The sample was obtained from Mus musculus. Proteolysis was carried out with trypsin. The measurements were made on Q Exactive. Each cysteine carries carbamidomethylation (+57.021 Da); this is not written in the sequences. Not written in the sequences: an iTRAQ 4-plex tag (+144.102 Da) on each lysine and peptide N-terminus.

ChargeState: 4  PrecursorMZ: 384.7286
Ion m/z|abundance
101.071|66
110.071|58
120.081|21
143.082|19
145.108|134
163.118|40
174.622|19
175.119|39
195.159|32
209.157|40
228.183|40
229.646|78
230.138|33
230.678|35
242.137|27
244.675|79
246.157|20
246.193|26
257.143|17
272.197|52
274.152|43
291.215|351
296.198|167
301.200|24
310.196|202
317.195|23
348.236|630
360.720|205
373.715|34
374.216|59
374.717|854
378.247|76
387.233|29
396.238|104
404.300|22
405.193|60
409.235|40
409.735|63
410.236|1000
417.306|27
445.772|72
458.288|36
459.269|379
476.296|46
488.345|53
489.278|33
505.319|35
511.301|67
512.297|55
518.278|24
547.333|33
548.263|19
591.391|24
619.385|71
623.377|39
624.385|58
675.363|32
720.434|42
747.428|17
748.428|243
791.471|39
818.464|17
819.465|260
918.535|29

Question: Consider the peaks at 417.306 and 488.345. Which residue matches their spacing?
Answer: Difference 71.039, in line with alanine (A) (residue mass 71.037).

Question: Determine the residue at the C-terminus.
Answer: Lysine (K).

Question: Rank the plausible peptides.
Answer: KAMEAVAAQGK (firm)

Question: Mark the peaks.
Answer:
101.071: imm Q
143.082: int(AA)
145.108: whole tag
174.622: y2(2+)
209.157: b1(2+)
230.138: y3-NH3(2+)
244.675: b2(2+)
291.215: y1
310.196: b3(2+)
348.236: y2
374.717: b4(2+)
410.236: b5(2+)
417.306: b1
458.288: y3-H2O
476.296: y3
488.345: b2
547.333: y4
591.391: a3
619.385: b3
720.434: a4
748.428: b4
791.471: a5
819.465: b5
918.535: b6

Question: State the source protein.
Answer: Phosphoglycerate mutase 2 (Pgam2, O70250), residues 241 to 251 (other genes whose proteins hold it: 1).